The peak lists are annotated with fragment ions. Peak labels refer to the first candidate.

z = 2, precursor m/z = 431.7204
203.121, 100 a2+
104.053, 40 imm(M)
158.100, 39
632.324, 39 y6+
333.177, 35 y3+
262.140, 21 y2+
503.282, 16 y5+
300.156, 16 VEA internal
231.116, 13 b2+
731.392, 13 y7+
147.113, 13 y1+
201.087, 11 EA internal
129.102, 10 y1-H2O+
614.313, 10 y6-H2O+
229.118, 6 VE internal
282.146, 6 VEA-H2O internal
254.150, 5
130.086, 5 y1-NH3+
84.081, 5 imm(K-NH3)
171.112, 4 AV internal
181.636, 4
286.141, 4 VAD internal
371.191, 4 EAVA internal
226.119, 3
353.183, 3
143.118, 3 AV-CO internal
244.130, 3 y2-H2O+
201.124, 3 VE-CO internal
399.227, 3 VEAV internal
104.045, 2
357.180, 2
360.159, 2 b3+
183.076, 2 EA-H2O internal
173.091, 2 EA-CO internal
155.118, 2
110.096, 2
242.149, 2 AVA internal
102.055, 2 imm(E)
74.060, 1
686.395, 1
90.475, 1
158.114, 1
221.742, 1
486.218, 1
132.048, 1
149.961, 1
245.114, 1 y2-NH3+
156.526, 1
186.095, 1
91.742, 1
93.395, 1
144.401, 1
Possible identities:
  MVEAVADK, firm
Modified residues: none
Theoretical neutral mass: 861.4266 Da
Error: -0.4 ppm
Share of listed intensity explained: 83%
Measured neutral mass: 861.426 Da
Residues whose order the peaks leave open: A4-V5

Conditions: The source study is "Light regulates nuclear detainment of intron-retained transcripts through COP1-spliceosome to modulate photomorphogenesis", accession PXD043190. Sample origin: Arabidopsis thaliana. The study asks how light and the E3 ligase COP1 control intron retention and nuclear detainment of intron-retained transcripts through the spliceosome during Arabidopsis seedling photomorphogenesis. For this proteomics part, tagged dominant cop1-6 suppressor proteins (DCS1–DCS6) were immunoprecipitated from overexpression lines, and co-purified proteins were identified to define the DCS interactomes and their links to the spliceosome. Experimental condition: genotype: DCS1 overexpression (YFP tag); treatment: immunoprecipitation bait DCS1 (YFP tag). The protease here was trypsin. These are HCD spectra acquired on Orbitrap Fusion.